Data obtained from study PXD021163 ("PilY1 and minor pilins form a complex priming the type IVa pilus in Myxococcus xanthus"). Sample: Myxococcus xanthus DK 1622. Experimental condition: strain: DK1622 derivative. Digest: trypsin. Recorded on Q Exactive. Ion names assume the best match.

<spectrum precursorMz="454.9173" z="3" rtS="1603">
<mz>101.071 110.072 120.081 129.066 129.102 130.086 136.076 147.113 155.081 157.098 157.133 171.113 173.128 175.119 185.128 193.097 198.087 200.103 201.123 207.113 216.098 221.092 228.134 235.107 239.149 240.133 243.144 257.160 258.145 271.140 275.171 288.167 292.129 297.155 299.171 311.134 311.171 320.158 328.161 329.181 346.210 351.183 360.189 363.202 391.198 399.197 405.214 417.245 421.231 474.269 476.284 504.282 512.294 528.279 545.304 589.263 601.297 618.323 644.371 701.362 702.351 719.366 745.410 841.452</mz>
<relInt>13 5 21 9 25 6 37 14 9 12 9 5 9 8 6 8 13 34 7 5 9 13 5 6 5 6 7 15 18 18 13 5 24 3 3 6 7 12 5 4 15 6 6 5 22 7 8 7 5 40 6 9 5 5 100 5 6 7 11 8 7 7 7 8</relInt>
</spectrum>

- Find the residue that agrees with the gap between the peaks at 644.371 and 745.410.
  gap=101.039; residue=threonine (T); residue mass=101.048

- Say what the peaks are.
  147.113: y1, 275.171: y2, 346.210: y3, 417.245: y4, 474.269: y5, 545.304: y6, 644.371: y7, 745.410: y8, 157.098: b2, 320.158: b3, 391.198: b4, 504.282: b5, 618.323: b6, 719.366: b7, 130.086: y1-NH3, 257.160: y2-H2O, 258.145: y2-NH3, 329.181: y3-NH3, 528.279: y6-NH3, 841.452: y9-H2O, 421.231: y9-H2O++, 601.297: b6-NH3, 701.362: b7-H2O, 702.351: b7-NH3, 129.102: a2, 363.202: a4, 476.284: a5, 129.066: int(AG), 157.133: int(AI-CO), 171.113: int(VA), 173.128: int(TV-CO), 185.128: int(AI), 193.097: int(GY-CO), 198.087: int(NT-H2O), 200.103: int(AQ), 201.123: int(TV), 207.113: int(YA-CO), 216.098: int(NT), 221.092: int(GY), 228.134: int(IN), 235.107: int(YA), 271.140: int(AAQ), 292.129: int(GYA), 299.171: int(AIN), 328.161: int(GAAQ), 405.214: int(GYAI), 101.071: imm. Q, 136.076: imm. Y

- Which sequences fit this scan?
  VGYAINTVAGAAQK
Confidence: almost certain

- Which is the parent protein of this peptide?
  Outer membrane beta-barrel domain-containing protein (MXAN_2540, Q1D9B4), residues 99 to 112.

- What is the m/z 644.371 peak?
  m/z 644.371: y7, the last 7 residues (VAGAAQK), charge 1+.